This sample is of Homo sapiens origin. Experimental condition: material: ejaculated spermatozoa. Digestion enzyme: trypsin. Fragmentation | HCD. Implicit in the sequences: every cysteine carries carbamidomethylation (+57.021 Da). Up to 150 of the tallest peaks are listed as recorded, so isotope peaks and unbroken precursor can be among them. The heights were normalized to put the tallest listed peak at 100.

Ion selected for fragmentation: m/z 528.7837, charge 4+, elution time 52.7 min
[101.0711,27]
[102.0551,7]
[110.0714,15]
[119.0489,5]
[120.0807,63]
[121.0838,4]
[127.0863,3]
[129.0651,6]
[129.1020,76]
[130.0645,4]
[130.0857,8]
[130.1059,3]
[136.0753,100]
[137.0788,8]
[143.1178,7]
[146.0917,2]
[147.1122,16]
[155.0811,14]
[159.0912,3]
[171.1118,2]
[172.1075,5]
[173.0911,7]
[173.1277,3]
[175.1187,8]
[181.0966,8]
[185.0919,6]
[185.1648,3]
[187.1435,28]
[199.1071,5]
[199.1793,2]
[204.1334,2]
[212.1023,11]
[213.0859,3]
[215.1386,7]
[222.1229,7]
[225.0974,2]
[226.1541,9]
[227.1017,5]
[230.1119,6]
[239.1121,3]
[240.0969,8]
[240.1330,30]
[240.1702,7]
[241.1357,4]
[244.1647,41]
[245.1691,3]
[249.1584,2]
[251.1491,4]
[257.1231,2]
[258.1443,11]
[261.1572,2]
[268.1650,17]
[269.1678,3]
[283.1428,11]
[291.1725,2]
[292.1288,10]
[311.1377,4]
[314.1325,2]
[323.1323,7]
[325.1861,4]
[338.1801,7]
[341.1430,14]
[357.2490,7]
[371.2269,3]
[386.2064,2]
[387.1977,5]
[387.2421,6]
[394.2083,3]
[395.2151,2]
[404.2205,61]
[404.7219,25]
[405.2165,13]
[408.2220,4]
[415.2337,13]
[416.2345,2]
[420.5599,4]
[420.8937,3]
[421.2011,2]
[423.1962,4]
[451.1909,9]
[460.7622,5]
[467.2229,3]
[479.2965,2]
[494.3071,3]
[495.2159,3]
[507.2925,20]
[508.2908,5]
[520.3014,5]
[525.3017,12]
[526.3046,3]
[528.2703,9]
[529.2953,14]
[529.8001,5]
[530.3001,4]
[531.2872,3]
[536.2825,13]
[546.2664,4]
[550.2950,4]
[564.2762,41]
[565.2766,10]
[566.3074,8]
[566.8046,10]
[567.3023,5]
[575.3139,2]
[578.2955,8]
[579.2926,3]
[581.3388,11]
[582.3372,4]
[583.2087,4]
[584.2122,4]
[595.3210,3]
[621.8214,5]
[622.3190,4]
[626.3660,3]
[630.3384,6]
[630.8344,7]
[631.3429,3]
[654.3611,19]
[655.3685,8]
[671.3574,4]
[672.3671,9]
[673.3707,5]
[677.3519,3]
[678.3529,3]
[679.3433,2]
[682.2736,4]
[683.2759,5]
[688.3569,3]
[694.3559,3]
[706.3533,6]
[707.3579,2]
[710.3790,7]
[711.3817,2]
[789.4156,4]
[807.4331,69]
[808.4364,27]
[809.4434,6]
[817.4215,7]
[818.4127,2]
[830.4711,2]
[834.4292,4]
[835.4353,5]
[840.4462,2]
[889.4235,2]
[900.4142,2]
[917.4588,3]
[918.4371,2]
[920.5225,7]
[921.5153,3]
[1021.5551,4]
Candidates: {"EKPGIFYQQTLPESHLPK": 0.99}
Formula: C98H150N24O28
Calculated monoisotopic mass: 2111.1051 Da
Precursor error: +0.3 ppm
Bond coverage: 14 of 17
From protein: Centrosome-associated protein ALMS1 (ALMS1, Q8TCU4)
Location: 1101-1118
Order not fixed by the main ion series: E1-K2, P3-I5
Peak identities: 101.0711 [immonium Q] | 102.0551 [a1] | 110.0714 [immonium H] | 120.0807 [immonium F] | 121.0838 [immonium F isotope] | 127.0863 [internal PG-CO] | 129.1020 [y1-H2O] | 130.0857 [y1-NH3] | 130.1059 [y1-H2O isotope] | 136.0753 [immonium Y] | 137.0788 [immonium Y isotope] | 143.1178 [internal GI-CO] | 147.1122 [y1] | 155.0811 [internal PG] | 171.1118 [internal GI] | 187.1435 [internal TL-CO] | 199.1071 [internal PE-CO] | 212.1023 [internal QT-H2O] | 215.1386 [internal TL] | 225.0974 [internal SH] | 226.1541 [y2-H2O] | 227.1017 [internal PE] | 230.1119 [internal QT] | 240.1330 [b2-H2O] | 241.1357 [b2-H2O isotope] | 244.1647 [y2] | 245.1691 [y2 isotope] | 251.1491 [internal HL] | 257.1231 [internal QQ] | 258.1443 [b2] | 261.1572 [internal IF] | 268.1650 [internal PGI] | 269.1678 [internal PGI isotope] | 283.1428 [internal FY-CO] | 291.1725 [y5 2+] | 292.1288 [internal YQ] | 311.1377 [internal FY] | 314.1325 [internal PES] | 338.1801 [internal SHL] | 357.2490 [y3] | 394.2083 [b4-H2O] | 404.2205 [y7 2+] | 404.7219 [y7 2+ isotope] | 415.2337 [internal PGIF] | 416.2345 [internal PGIF isotope] | 451.1909 [internal PESH] | 460.7622 [y8 2+] | 467.2229 [internal ESHL] | 494.3071 [y4] | 507.2925 [b5-H2O] | 508.2908 [b5-H2O isotope] | 525.3017 [b5] | 526.3046 [b5 isotope] | 564.2762 [internal PESHL] | 565.2766 [internal PESHL isotope] | 566.3074 [y10-H2O 2+] | 566.8046 [y10-NH3 2+] | 567.3023 [y10-NH3 2+ isotope] | 575.3139 [y10 2+] | 578.2955 [internal PGIFY] | 581.3388 [y5] | 582.3372 [y5 isotope] | 630.3384 [y11-H2O 2+] | 630.8344 [y11-NH3 2+] | 654.3611 [b6-H2O] | 655.3685 [b6-H2O isotope] | 672.3671 [b6] | 673.3707 [b6 isotope] | 706.3533 [internal PGIFYQ] | 707.3579 [internal PGIFYQ isotope] | 710.3790 [y6] | 711.3817 [y6 isotope] | 789.4156 [y7-H2O] | 807.4331 [y7] | 808.4364 [y7 isotope] | 809.4434 [y7 2nd isotope] | 817.4215 [b7-H2O] | 818.4127 [b7-NH3] | 835.4353 [b7] | 920.5225 [y8] | 1021.5551 [y9]